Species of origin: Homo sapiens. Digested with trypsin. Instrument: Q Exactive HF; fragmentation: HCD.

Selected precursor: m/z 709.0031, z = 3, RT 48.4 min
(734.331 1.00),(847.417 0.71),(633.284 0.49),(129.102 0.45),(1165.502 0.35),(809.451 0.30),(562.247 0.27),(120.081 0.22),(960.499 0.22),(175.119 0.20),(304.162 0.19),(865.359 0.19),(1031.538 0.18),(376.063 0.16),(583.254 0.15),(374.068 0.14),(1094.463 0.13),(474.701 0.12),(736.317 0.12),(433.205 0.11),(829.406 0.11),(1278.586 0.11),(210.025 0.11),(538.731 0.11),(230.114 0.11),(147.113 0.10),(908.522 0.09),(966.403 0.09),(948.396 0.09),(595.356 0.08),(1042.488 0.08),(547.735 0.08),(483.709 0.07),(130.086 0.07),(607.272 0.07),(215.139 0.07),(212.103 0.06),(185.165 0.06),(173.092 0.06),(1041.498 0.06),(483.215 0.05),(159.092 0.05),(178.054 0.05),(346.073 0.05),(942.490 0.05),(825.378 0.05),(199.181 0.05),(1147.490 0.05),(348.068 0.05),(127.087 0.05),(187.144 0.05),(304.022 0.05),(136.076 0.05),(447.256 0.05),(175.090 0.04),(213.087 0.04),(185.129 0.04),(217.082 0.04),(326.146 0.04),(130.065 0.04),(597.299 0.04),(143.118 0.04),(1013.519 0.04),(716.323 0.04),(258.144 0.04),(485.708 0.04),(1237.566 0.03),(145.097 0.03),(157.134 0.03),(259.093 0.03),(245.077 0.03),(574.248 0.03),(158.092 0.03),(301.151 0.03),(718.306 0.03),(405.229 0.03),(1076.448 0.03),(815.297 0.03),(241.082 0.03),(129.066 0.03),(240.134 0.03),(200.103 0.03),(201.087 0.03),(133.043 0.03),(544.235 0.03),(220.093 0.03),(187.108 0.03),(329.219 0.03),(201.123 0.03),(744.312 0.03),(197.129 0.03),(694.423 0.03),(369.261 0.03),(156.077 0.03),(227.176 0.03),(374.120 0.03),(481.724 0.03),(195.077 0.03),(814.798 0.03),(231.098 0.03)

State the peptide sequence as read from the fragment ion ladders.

The precursor has m/z 709.0031 and charge 3+, which gives a neutral mass of 2123.987 Da.

y series, read from the C-terminus, starting from water plus a proton (19.018):
y1 175.119: +156.101 = R
y2 304.162: +129.043 = E
y3 433.205: +129.043 = E
y4 562.247: +129.042 = E
y5 633.284: +71.037 = A
y6 734.331: +101.047 = T
y7 847.417: +113.086 = L/I
y8 960.499: +113.082 = L/I
y9 1031.538: +71.039 = A
Remainder from the last y ion to MH+: 1093.46 = an unread stretch

Stepping through the b ions from the N-terminus, beginning from a proton (1.007):
b? 607.272: +606.265 = an unread stretch
b? 736.317: +129.045 = E
b? 865.359: +129.042 = E
b? 966.403: +101.044 = T
b? 1094.463: +128.060 = Q
b? 1165.502: +71.039 = A
b? 1278.586: +113.084 = L/I

These steps get as far as [606.265 Da]EETQALLTAEEER, leaving the gaps open. Mass does not tell L from I, so L stands for either.

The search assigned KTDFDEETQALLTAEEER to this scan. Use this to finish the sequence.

Gap 606.265 -> KTDFD (606.265)
Peptide mass: 2123.986 Da (calculated).

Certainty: very high
Interpreted peaks: {"734.331": "y_6", "847.417": "y_7", "633.284": "y_5", "1165.502": "b_10", "562.247": "y_4", "120.081": "imm. F", "960.499": "y_8", "175.119": "y_1", "304.162": "y_2", "865.359": "b_7", "1031.538": "y_9", "583.254": "b_10²⁺", "1094.463": "b_9", "474.701": "b_8-H2O²⁺", "736.317": "b_6", "433.205": "y_3", "829.406": "y_7-H2O", "1278.586": "b_11", "538.731": "b_9-H2O²⁺", "230.114": "internal-TQ", "966.403": "b_8", "948.396": "b_8-H2O", "547.735": "b_9²⁺", "483.709": "b_8²⁺", "607.272": "b_5", "215.139": "internal-LT", "212.103": "internal-TQ-H2O", "173.092": "b_3²⁺", "942.490": "y_8-H2O", "199.181": "internal-LL-CO", "1147.490": "b_10-H2O", "187.144": "internal-LT-CO", "213.087": "internal-ET-H2O", "185.129": "internal-AL", "217.082": "internal-TD", "1013.519": "y_9-H2O", "716.323": "y_6-H2O", "157.134": "internal-AL-CO", "259.093": "internal-EE", "245.077": "internal-DE", "574.248": "b_10-H2O²⁺", "158.092": "y_1-NH3", "301.151": "internal-TQA", "718.306": "b_6-H2O", "1076.448": "b_9-H2O", "241.082": "internal-EE-H2O", "200.103": "internal-QA", "201.087": "internal-AE", "544.235": "y_4-H2O", "197.129": "internal-LT-H2O", "227.176": "internal-LL", "374.120": "internal-DEE", "231.098": "internal-ET"}